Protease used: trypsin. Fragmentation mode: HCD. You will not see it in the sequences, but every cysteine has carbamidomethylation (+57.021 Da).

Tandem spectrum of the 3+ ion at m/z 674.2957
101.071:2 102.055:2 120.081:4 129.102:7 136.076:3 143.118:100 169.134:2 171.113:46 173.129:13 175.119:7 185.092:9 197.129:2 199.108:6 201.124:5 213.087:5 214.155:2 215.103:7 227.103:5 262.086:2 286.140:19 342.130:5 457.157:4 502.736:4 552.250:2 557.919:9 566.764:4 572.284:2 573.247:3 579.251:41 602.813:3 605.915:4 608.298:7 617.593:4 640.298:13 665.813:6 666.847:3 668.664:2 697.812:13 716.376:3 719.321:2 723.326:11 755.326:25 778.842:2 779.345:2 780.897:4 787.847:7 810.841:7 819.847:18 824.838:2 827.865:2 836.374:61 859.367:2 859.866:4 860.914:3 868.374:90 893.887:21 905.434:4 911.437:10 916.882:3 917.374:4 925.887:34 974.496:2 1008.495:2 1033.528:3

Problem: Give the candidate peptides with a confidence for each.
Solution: AVDPEDDFQREM[Oxidation]SFYR (almost certain)

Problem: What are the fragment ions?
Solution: imm Q (101.071), imm E (102.055), imm F (120.081), imm Y (136.076), a2 (143.118), b2 (171.113), y1 (175.119), internal DP-CO (185.092), internal PE-CO (199.108), internal DP (213.087), internal VD (215.103), internal PE (227.103), b3 (286.140), internal DPE (342.130), internal DPED (457.157), y7^2 (502.736), y8^2 (566.764), y4 (572.284), y13^3 (579.251), y9-CH4SO^2 (608.298), y14^3 (617.593), y9^2 (640.298), y10-CH4SO^2 (665.813), y10^2 (697.812), y5 (719.321), y11-CH4SO^2 (723.326), y11^2 (755.326), y12-CH4SO^2 (787.847), y12-H2O^2 (810.841), y12^2 (819.847), y13-CH4SO^2 (836.374), y13-H2O^2 (859.367), y13-NH3^2 (859.866), y13^2 (868.374), y14-CH4SO^2 (893.887), y14-H2O^2 (916.882), y14-NH3^2 (917.374), y14^2 (925.887)